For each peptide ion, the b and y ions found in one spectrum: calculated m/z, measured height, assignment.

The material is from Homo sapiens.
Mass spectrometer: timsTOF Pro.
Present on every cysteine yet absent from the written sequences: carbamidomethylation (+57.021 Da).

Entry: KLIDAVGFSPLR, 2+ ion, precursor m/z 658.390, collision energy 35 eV
355.270 564 b3
385.256 276 y3
470.297 728 b4
472.288 263 y4
541.334 336 b5
619.356 362 y5
640.403 306 b6
676.378 995 y6
697.424 392 b7
775.446 556 y7
844.493 284 b8
846.483 353 y8
961.510 999 y9
1074.594 573 y10
1187.678 172 y11

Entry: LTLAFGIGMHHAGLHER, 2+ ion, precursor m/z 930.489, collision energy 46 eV
399.260 426 b4
441.220 999 y3
554.305 647 y4
603.350 527 b6
611.326 296 y5
682.363 148 y6
773.456 305 b8
819.422 365 y7
904.496 407 b9
956.481 365 y8
1041.555 287 b10
1087.521 120 y9
1144.543 46 y10
1257.627 347 y11
1314.648 139 y12
1461.717 439 y13

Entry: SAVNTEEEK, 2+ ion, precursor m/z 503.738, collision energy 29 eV
258.145 519 b3
405.198 255 y3
534.241 480 y4
602.278 411 b6
635.288 735 y5
731.321 999 b7
749.331 646 y6
848.400 881 y7